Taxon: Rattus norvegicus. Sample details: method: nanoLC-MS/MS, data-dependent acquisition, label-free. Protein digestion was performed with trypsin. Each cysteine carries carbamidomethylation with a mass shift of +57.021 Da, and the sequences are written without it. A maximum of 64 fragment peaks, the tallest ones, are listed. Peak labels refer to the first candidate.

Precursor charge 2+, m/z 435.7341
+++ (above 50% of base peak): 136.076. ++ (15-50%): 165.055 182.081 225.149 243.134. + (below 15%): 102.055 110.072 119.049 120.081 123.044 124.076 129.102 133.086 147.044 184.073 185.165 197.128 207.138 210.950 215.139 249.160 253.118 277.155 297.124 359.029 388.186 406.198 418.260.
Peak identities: 182.081 is y1 +Y | 253.118 is y2 +A | 243.134 is b2 +EL | 406.198 is b3 +Y | 388.186 is b3-H2O | 102.055 is a1 | 215.139 is a2 | 249.160 is LY-CO internal | 277.155 is LY internal | 136.076 is imm Y
Putative IDs:
#1 ELYLVAY - 0.85
#2 something else - 0.15
Formula: C43H63N7O12
Share of listed intensity explained: 64%
Order not fixed by the main ion series: E1-L2, L4-V5